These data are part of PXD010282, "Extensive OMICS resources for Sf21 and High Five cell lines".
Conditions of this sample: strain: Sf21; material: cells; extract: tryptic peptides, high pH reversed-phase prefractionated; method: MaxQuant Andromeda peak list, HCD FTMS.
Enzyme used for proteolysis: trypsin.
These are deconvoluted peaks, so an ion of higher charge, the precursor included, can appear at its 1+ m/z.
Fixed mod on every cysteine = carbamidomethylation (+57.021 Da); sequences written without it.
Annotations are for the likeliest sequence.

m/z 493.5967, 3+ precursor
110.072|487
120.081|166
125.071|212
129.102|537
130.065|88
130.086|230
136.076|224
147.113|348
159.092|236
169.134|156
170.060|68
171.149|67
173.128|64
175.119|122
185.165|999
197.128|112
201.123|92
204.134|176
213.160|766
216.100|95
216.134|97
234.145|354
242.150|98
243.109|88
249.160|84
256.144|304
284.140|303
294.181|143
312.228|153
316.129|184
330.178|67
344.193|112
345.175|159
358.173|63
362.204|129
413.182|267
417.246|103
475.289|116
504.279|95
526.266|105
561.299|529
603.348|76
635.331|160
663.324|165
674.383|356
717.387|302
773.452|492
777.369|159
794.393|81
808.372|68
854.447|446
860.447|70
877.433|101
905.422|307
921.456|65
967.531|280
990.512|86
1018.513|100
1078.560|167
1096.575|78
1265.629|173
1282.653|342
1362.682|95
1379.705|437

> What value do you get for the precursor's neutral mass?
The neutral mass is 1477.768 Da, from (m/z − 1.00728) × 3.

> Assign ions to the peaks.
147.113 is y1; 234.145 is y2; 362.204 is y3; 475.289 is y4; 603.348 is y5; 717.387 is y6; 854.447 is y7; 967.531 is y8; 1096.575 is y9; 1282.653 is y10; 1379.705 is y11; 197.128 is b2; 129.102 is y1-H2O; 130.086 is y1-NH3; 216.134 is y2-H2O; 344.193 is y3-H2O; 345.175 is y3-NH3; 1078.560 is y9-H2O; 1265.629 is y10-NH3; 1362.682 is y11-NH3; 169.134 is a2; 413.182 is PWE internal; 526.266 is PWEL internal; 663.324 is PWELH internal; 777.369 is PWELHN internal; 110.072 is immonium H; 159.092 is immonium W

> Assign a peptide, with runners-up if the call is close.
VPWELHNQIQSK (confident)

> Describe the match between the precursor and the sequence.
Theoretical m/z 493.5965; mass error +0.3 ppm.

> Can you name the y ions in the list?
y1, y2, y3, y4, y5, y6, y7, y8, y9, y10 and y11.